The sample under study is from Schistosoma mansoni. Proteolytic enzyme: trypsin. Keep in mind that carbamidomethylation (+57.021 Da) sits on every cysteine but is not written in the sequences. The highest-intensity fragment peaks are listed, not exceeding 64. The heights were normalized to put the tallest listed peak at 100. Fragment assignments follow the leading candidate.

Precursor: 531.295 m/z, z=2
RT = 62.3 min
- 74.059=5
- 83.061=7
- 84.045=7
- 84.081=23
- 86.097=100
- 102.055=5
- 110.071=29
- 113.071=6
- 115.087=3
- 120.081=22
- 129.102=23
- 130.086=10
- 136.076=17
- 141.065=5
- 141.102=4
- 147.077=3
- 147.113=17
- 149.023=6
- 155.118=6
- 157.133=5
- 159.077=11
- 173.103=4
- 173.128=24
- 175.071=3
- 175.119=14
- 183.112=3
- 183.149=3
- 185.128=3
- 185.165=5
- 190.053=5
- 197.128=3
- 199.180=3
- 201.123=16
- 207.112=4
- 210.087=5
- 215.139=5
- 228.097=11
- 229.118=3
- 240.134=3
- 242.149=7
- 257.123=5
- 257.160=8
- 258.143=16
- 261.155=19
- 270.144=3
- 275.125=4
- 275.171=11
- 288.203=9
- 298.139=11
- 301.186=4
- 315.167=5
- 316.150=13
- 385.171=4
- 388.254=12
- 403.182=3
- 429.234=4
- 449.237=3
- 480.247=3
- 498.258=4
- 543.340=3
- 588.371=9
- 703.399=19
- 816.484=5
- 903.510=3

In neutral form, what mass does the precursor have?
The m/z less the proton mass (1.00728), all multiplied by 2, is 1060.575 Da.

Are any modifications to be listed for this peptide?
No, none.

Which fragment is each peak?
y1 147.113
y2 275.171
y3 388.254
y5 588.371
y6 703.399
y7 816.484
y8 903.510
b2 159.077
y1-H2O 129.102
y1-NH3 130.086
y2-H2O 257.160
y2-NH3 258.143
b2-H2O 141.065
b3-H2O 228.097
internal SLD-H2O 298.139
internal SLD 316.150
internal SSLD 403.182
internal LDSI 429.234
imm(Q-NH3) 84.045
imm(K-NH3) 84.081
imm(L/I) 86.097

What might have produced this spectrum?
ASSLDSIIQK (prob. 0.99)

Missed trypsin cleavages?
No missed sites.

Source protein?
Kinesin light chain (A0A5K4E7T8), residues 65 to 74; it is shared, with other genes numbering 1.

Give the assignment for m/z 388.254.
The ion y3 gives the peak at m/z 388.254; it corresponds to the last 3 residues (IQK), charge 1+.

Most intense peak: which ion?
At m/z 86.097 the ion is imm(L/I), which denotes the immonium ion of leucine or isoleucine.